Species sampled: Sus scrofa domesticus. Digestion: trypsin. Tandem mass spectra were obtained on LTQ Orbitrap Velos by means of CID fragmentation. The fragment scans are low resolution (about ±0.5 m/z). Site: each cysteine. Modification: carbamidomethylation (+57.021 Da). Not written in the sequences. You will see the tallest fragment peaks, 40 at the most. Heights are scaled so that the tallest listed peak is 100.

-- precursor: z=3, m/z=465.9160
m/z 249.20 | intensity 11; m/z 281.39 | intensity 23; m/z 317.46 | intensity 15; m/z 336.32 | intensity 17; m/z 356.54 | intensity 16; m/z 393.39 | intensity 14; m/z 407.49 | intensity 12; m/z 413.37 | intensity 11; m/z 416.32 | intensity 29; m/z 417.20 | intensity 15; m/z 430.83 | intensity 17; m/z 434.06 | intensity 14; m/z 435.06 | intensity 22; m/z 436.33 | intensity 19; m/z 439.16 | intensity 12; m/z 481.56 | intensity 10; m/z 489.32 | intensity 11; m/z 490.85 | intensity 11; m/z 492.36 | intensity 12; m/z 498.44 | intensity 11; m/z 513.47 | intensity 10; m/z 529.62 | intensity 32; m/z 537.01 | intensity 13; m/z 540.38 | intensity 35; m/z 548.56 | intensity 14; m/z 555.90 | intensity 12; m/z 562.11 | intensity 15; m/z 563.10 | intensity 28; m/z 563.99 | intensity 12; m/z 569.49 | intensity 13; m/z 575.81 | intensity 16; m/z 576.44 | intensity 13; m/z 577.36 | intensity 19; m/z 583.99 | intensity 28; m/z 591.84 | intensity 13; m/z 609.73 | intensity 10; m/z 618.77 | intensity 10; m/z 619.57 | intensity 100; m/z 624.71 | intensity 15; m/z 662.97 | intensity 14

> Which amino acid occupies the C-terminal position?
K = lysine.

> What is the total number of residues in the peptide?
13 amino acid residues.

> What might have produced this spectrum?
{"ASSAHFEHIVVAK": 0.99}

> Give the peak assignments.
ion	m/z
y11^2	619.57
b10^2 or y9^2	540.38
y5	529.62
y4	416.32
y3 or b4	317.46
y12^2	662.97
b9^2	490.85

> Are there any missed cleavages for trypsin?
None present.

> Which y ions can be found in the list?
y4, y5, y11 and y12.

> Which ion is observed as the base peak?
The annotation at m/z 619.57 is y11^2, which stands for the last 11 residues (SAHFEHIVVAK), charge 2+.

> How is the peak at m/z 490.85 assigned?
The peak at m/z 490.85 belongs to b9^2, i.e. the first 9 residues (ASSAHFEHI), charge 2+.